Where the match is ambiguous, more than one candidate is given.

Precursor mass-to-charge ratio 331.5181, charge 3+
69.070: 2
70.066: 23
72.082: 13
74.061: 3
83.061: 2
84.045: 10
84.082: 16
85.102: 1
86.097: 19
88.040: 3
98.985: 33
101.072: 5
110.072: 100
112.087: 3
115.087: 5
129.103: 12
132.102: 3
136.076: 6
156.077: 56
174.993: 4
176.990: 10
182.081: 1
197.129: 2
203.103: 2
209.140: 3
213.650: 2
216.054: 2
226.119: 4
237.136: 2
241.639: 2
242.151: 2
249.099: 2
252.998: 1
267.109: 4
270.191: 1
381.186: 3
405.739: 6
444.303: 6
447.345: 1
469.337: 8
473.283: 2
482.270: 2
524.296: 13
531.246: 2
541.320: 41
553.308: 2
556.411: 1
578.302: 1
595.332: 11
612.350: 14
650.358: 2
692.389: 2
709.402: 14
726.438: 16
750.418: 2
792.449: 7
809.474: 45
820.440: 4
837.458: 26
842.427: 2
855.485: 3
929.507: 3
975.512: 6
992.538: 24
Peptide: RLRDAPQH
How sure: 99%
Modifications: none | Monoisotopic mass: 991.5312 Da | Mass error: +1.3 ppm | Protein's organism: Homo sapiens | Neutral mass: 991.532 Da
Peak assignments:
70.066 → immonium P
84.045 → immonium Q-NH3
86.097 → immonium L/I
88.040 → immonium D
101.072 → immonium Q
110.072 → immonium H
112.087 → immonium R-NH3
156.077 → y1
213.650 → b3²⁺
226.119 → int. PQ
267.109 → y2-NH3
270.191 → b2
381.186 → y3
524.296 → b4-NH3
541.320 → b4
595.332 → b5-NH3
612.350 → b5
692.389 → b6-NH3
709.402 → b6
809.474 → a7
820.440 → b7-NH3
837.458 → b7
992.538 → parent

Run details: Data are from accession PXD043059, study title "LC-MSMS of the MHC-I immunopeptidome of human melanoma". The sample derives from Homo sapiens. Experimental condition: extract: MHC class I immunoprecipitated peptides. These peptides were analyzed without prior protease digestion. Acquired on orbitrap.